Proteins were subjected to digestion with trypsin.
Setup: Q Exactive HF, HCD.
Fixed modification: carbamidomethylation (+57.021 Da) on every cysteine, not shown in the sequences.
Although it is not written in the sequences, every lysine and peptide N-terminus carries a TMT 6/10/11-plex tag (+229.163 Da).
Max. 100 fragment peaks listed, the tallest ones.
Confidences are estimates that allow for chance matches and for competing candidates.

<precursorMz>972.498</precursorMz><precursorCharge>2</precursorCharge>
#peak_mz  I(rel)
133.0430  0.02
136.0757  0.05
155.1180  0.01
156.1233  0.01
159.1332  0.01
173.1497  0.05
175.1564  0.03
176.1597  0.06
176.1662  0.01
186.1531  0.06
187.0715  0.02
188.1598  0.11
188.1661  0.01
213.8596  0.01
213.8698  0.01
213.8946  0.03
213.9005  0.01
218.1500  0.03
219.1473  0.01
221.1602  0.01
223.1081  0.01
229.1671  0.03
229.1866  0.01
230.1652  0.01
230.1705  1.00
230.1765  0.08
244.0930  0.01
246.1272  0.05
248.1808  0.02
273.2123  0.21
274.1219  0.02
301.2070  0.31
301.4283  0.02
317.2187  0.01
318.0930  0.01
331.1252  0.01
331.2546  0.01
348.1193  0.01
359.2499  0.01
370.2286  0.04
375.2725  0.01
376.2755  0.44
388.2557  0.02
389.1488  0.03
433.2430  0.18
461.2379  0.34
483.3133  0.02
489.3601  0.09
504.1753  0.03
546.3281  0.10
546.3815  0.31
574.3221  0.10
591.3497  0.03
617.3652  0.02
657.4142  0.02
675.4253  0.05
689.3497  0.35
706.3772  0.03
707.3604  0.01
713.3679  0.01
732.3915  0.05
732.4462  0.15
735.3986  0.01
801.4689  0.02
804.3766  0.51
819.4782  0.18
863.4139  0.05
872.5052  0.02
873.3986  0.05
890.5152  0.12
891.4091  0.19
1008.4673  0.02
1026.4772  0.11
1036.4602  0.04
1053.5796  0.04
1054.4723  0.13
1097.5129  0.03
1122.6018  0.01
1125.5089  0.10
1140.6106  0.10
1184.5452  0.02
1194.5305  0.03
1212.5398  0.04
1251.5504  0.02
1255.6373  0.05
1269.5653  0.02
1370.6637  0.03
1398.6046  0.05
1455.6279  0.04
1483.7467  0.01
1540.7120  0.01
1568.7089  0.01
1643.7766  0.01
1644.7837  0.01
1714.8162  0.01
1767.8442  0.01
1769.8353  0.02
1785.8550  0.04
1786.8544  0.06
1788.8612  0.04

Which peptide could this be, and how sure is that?
ACLDDSYASGEGLK (high)

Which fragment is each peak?
whole tag = 230.17 | b5 = 804.38 | y1 = 376.28 | b4 = 689.35 | b2 = 461.24 | y3 = 546.38 | b1 = 301.21 | a1 = 273.21 | b6 = 891.41 | a2 = 433.24 | y6 = 819.48 | y5 = 732.45 | b7 = 1054.47 | y7 = 890.52 | a7 = 1026.48 | a3 = 546.33 | y9 = 1140.61 | b3 = 574.32 | b8 = 1125.51 | y2 = 489.36 | immonium Y = 136.08 | b11 = 1398.60 | b6-18 = 873.40 | y10 = 1255.64 | CL-28 internal = 246.13 | a6 = 863.41 | y4 = 675.43 | y8 = 1053.58 | b9 = 1212.54 | b12 = 1455.63 | b7-18 = 1036.46 | a8 = 1097.51 | CLD internal = 389.15 | b9-18 = 1194.53 | y11 = 1370.66 | CLDD internal = 504.18 | b10 = 1269.57 | y4-18 = 657.41 | GE internal = 187.07 | immonium C(cam) = 133.04 | a9 = 1184.55 | y6-18 = 801.47 | y7-18 = 872.51 | CL internal = 274.12 | b10-18 = 1251.55 | y13 M+1 = 1644.78 | SGEG internal = 331.13 | y1-17 = 359.25 | b13 = 1568.71 | a13 = 1540.71 | DDS internal = 318.09 | GEG internal = 244.09 | y12 = 1483.75 | y9-18 = 1122.60 | y13 = 1643.78

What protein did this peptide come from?
IQ motif and SEC7 domain-containing protein 1 (Iqsec1, Q8R0S2), residues 903 to 916.